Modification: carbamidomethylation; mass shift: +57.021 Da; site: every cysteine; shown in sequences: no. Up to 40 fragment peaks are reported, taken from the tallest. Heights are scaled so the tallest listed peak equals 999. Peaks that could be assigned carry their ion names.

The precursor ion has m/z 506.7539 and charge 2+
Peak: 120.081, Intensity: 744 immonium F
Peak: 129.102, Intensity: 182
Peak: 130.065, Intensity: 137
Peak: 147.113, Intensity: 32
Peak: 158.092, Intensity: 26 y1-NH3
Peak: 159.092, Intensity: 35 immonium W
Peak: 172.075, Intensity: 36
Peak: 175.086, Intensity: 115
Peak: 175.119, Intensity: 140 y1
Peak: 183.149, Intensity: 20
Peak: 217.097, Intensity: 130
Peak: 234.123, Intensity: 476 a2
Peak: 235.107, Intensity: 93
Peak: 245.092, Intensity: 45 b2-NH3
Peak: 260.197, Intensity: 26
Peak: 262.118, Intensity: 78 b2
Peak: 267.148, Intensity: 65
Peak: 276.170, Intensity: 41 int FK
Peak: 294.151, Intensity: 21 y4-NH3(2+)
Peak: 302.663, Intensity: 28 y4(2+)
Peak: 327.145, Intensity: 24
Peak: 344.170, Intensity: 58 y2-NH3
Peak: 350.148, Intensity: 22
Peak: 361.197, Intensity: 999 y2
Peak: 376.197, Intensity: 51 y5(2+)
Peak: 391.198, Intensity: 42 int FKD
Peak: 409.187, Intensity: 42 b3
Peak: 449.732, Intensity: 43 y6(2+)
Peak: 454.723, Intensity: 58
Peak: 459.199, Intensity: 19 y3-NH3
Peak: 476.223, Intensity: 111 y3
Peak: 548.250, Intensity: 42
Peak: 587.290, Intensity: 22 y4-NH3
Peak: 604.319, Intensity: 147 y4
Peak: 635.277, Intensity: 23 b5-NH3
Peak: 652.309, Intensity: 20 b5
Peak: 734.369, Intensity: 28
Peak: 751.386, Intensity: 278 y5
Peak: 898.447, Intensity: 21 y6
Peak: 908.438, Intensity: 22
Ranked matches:
1. NFFKDWR (99%)
Modified residues: none
Calculated monoisotopic mass: 1011.4926 Da
Mass error: +0.6 ppm
Backbone bonds with an ion: 6 of 6
Organism: Homo sapiens
Measured neutral mass: 1011.493 Da
Stretches of unproven order: none

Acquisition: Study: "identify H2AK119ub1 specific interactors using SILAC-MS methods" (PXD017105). The biological source of the sample is Homo sapiens. Sample details: strain: HEK293T; material: nuclear extract pull-down; extract: mononucleosome pull-down, in-gel digest; bait: H2AK119ub1 mononucleosome and unmodified H2A mononucleosome mixed. Enzyme used for proteolysis: trypsin. The measurements used Q Exactive as the mass spectrometer and HCD for fragmentation.